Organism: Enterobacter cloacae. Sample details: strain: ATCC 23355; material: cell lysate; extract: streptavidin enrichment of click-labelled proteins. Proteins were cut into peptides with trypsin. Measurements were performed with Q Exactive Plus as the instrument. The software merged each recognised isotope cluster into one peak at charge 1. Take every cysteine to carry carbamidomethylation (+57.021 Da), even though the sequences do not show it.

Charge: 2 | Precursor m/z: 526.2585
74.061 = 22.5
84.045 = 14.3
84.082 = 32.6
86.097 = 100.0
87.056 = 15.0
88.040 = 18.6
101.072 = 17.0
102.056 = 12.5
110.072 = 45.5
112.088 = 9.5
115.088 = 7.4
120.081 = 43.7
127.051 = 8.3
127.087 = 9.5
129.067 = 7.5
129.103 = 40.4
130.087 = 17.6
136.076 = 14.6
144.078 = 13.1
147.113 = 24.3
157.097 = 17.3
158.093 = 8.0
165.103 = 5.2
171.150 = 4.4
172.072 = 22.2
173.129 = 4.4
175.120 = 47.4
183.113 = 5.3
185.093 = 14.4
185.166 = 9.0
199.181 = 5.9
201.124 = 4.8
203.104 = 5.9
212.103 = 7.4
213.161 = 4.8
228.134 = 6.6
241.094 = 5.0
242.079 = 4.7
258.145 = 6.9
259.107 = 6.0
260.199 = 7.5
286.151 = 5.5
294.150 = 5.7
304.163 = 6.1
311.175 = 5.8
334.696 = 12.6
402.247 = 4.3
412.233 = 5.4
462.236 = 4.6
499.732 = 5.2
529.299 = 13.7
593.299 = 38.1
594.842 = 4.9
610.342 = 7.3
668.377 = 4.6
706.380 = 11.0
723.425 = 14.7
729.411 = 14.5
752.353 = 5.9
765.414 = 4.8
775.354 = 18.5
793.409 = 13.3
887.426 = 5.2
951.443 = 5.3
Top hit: NGSSLGEM(ox)IK 0.99
Chemical formula: C42H74N12O17S | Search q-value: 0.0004 | Measured neutral mass: 1050.502 Da | Residues whose order the peaks leave open: N1-G2, G6-M8
Fragment assignments: 84.05: imm. E-H2O | 84.08: imm. K-NH3 | 86.10: imm. L/I | 87.06: a1 | 102.06: imm. E | 129.10: y1-H2O | 130.09: y1-NH3 | 144.08: a2 | 147.11: y1 | 172.07: b2 | 241.09: b3-H2O | 242.08: b3-NH3 | 258.15: int(SLG) | 259.11: b3 | 260.20: y2 | 529.30: y5-CH4SO | 593.30: y5 | 706.38: y6 | 793.41: y7